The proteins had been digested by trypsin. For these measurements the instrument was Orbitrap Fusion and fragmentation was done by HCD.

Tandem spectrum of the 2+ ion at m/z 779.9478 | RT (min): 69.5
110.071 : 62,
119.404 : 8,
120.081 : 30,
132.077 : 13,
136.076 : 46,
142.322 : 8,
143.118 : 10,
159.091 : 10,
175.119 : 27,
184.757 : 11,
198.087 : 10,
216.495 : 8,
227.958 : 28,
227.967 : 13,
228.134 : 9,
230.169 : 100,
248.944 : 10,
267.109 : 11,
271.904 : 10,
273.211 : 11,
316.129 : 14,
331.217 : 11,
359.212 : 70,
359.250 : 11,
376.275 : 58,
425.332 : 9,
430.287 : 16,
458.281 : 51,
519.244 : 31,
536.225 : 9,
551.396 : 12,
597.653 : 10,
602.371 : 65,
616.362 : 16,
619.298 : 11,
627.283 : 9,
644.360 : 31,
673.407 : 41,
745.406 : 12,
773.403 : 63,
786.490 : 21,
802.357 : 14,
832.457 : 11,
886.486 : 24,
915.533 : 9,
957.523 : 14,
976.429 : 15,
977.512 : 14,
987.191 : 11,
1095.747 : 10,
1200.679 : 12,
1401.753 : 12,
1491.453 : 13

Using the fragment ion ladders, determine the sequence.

Neutral precursor mass: 1557.881 Da, from m/z 779.9478 at charge 2+.

y series, reading in from the C-terminus, initial value water plus a proton (19.018):
y1 376.275: +357.257 = K(+229.16)
y3 602.371: +226.096 = a gap consistent with E + P
y4 673.407: +71.036 = A
y5 786.490: +113.083 = L/I
y6 915.533: +129.043 = E
y8 1200.679: +285.146 = a gap consistent with E + R, or V + W
How far from the last y ion to MH+? 358.21 = E with the terminal +229.16

b-ion ladder, read starting at the N-terminus, from a single proton (1.007):
b1 359.212: +358.205 = E with the terminal +229.16
b2 458.281: +99.069 = V
b3 644.360: +186.079 = W
b4 773.403: +129.043 = E
b5 886.486: +113.083 = L/I
b6 957.523: +71.037 = A
Subtract the last b ion from the whole peptide (MH+, less water): 583.35 = a gap (residues unknown)

These singly charged ions give only part of the sequence: [TMT6plex]-EVWELA<226.096>K[TMT6plex]. Read L as L or I.

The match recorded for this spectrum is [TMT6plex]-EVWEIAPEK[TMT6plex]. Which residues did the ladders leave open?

- PE: calculated 226.095, observed 226.096
Its calculated mass is 1557.881 Da, and the precursor gives 1557.881.

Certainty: 0.99
Ion assignments:
ion	m/z
immonium W	159.091
cleaved tag	230.169
int WE	316.129
a1	331.217
b1	359.212
y1-17	359.250
y1	376.275
a2	430.287
b2	458.281
y3	602.371
a3	616.362
b3	644.360
y4	673.407
a4	745.406
b4	773.403
y5	786.490
b5	886.486
y6	915.533
b6	957.523
y8	1200.679